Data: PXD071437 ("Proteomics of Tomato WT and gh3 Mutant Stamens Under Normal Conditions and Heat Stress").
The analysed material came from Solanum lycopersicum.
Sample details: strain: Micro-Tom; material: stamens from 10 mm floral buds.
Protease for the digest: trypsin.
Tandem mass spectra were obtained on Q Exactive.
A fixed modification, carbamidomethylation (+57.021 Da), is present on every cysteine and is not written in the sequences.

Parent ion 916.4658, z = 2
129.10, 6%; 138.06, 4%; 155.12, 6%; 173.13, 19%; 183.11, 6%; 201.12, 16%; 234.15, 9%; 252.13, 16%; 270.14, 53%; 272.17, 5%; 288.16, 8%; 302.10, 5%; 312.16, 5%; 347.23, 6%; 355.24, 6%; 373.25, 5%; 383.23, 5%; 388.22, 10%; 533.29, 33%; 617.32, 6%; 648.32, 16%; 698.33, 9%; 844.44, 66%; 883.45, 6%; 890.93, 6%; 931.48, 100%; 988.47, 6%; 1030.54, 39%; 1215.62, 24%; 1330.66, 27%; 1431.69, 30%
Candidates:
1) LSSITDGQVSPVDGELSK (confidence 0.99)
Modified residues: none
Chemical formula: C77H130N20O31
Calculated monoisotopic mass: 1830.9211 Da
Error: -2.2 ppm
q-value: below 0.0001
Protein: HP domain-containing protein (LOC101268090, A0A3Q7GSF7)
Organism: Solanum lycopersicum
Precursor neutral mass: 1830.917 Da
Order not fixed by the main ion series: L1-S2, G7-Q8, P11-V12, G14-E15, S17-K18
Peak identities:
* 931.48 = y9
* 844.44 = y8
* 270.14 = b3-18
* 1030.54 = y10
* 533.29 = y5
* 1431.69 = y14
* 1330.66 = y13
* 1215.62 = y12
* 173.13 = a2
* 648.32 = y6
* 201.12 = b2
* 234.15 = y2
* 288.16 = b3
* 617.32 = b6
* 347.23 = y3
* 183.11 = b2-18
* 129.10 = y1-18
* 883.45 = b9-18
* 383.23 = b4-18
* 312.16 = internal PVD
* 302.10 = internal DGE